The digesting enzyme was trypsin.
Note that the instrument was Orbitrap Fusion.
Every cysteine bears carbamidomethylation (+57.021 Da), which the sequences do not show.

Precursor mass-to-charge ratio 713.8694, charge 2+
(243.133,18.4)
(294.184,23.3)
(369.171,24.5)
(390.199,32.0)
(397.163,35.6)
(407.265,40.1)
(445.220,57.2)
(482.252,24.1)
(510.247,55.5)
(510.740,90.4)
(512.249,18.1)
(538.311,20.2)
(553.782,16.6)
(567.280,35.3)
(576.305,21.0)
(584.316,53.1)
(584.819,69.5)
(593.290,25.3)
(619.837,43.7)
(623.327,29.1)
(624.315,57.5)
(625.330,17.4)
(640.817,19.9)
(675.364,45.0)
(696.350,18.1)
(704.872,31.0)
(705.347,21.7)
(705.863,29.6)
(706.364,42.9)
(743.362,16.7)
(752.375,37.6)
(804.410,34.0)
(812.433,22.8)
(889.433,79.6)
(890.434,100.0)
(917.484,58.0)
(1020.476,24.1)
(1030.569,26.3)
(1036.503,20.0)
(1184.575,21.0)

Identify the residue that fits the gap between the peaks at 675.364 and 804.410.
Subtraction gives 129.046, which matches the residue mass of glutamate (E) (129.043).

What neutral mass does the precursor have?
That works out to 1425.724 Da: (m/z − 1.00728) × 2.

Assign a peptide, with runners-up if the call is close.
1) GMAHLLEHMLFK: 99%

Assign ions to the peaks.
int. LE (243.133); y2 (294.184); a4 (369.171); b4 (397.163); y3 (407.265); b8++ (445.220); a5 (482.252); b5 (510.247); b9++ (510.740); y4 (538.311); b10++ (567.280); y9++ (584.316); y9++ isotope (584.819); y10++ (619.837); b6 (623.327); b11++ (640.817); y5 (675.364); precursor-H2O++ (704.872); precursor-NH3++ (705.347); b7 (752.375); y6 (804.410); b8 (889.433); y7 (917.484); b9 (1020.476); y8 (1030.569)

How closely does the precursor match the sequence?
-1.3 ppm, based on a calculated m/z of 713.8703.